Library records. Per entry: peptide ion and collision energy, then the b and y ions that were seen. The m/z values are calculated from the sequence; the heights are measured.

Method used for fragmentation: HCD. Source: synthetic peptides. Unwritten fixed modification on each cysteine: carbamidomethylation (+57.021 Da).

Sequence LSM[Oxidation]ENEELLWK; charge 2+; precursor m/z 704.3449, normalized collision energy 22
<mz>147.1128</mz><i>38</i> "y1"
<mz>201.1234</mz><i>14</i> "b2"
<mz>333.1921</mz><i>76</i> "y2"
<mz>348.1588</mz><i>8</i> "b3"
<mz>446.2762</mz><i>34</i> "y3"
<mz>477.2014</mz><i>12</i> "b4"
<mz>559.3602</mz><i>15</i> "y4"
<mz>591.2443</mz><i>5</i> "b5"
<mz>604.2868</mz><i>100</i> "y9²⁺"
<mz>647.8029</mz><i>68</i> "y10²⁺"
<mz>688.4028</mz><i>16</i> "y5"
<mz>720.2869</mz><i>5</i> "b6"
<mz>817.4454</mz><i>11</i> "y6"
<mz>849.3295</mz><i>6</i> "b7"
<mz>931.4883</mz><i>20</i> "y7"
<mz>962.4135</mz><i>11</i> "b8"
<mz>1060.5310</mz><i>25</i> "y8"
<mz>1075.4976</mz><i>14</i> "b9"
<mz>1207.5664</mz><i>11</i> "y9"
<mz>1261.5769</mz><i>8</i> "b10"
<mz>1294.5984</mz><i>7</i> "y10"

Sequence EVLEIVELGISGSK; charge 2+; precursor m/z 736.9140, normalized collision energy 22
<mz>147.1128</mz><i>2</i> "y1"
<mz>229.1183</mz><i>30</i> "b2"
<mz>234.1448</mz><i>2</i> "y2"
<mz>291.1663</mz><i>11</i> "y3"
<mz>342.2024</mz><i>20</i> "b3"
<mz>378.1983</mz><i>21</i> "y4"
<mz>471.2449</mz><i>42</i> "b4"
<mz>491.2824</mz><i>11</i> "y5"
<mz>501.7951</mz><i>3</i> "y10²⁺"
<mz>548.3038</mz><i>53</i> "y6"
<mz>566.3164</mz><i>23</i> "y11²⁺"
<mz>584.3290</mz><i>36</i> "b5"
<mz>622.8585</mz><i>25</i> "y12²⁺"
<mz>661.3879</mz><i>28</i> "y7"
<mz>672.3926</mz><i>1</i> "y13²⁺"
<mz>683.3974</mz><i>17</i> "b6"
<mz>790.4305</mz><i>56</i> "y8"
<mz>812.4400</mz><i>16</i> "b7"
<mz>889.4989</mz><i>100</i> "y9"
<mz>925.5240</mz><i>14</i> "b8"
<mz>982.5455</mz><i>8</i> "b9"
<mz>1002.5830</mz><i>61</i> "y10"
<mz>1095.6296</mz><i>5</i> "b10"
<mz>1131.6256</mz><i>40</i> "y11"
<mz>1182.6616</mz><i>4</i> "b11"
<mz>1244.7096</mz><i>33</i> "y12"

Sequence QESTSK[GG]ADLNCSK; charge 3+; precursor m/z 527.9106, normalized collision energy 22
<mz>147.1128</mz><i>3</i> "y1"
<mz>234.1448</mz><i>6</i> "y2"
<mz>254.6128</mz><i>2</i> "y4²⁺"
<mz>258.1085</mz><i>17</i> "b2"
<mz>311.1549</mz><i>9</i> "y5²⁺"
<mz>345.1405</mz><i>2</i> "b3"
<mz>368.6683</mz><i>9</i> "y6²⁺"
<mz>388.1827</mz><i>4</i> "b6²⁺"
<mz>394.1755</mz><i>12</i> "y3"
<mz>404.1869</mz><i>11</i> "y7²⁺"
<mz>423.7012</mz><i>10</i> "b7²⁺"
<mz>446.1881</mz><i>4</i> "b4"
<mz>481.2147</mz><i>12</i> "b8²⁺"
<mz>508.2184</mz><i>68</i> "y4"
<mz>525.2559</mz><i>27</i> "y8²⁺"
<mz>533.2202</mz><i>7</i> "b5"
<mz>537.7567</mz><i>5</i> "b9²⁺"
<mz>568.7719</mz><i>37</i> "y9²⁺"
<mz>619.2957</mz><i>17</i> "y10²⁺"
<mz>621.3025</mz><i>58</i> "y5"
<mz>662.8117</mz><i>65</i> "y11²⁺"
<mz>727.3330</mz><i>11</i> "y12²⁺"
<mz>736.3294</mz><i>100</i> "y6"
<mz>775.3581</mz><i>3</i> "b6"
<mz>807.3665</mz><i>65</i> "y7"

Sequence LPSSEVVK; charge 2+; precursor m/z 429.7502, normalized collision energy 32
<mz>147.1128</mz><i>14</i> "y1"
<mz>211.1441</mz><i>5</i> "b2"
<mz>246.1812</mz><i>10</i> "y2"
<mz>345.2496</mz><i>6</i> "y3"
<mz>373.2082</mz><i>100</i> "y7²⁺"
<mz>474.2922</mz><i>2</i> "y4"
<mz>514.2507</mz><i>1</i> "b5"
<mz>561.3243</mz><i>14</i> "y5"
<mz>613.3192</mz><i>1</i> "b6"
<mz>648.3563</mz><i>60</i> "y6"
<mz>745.4091</mz><i>38</i> "y7"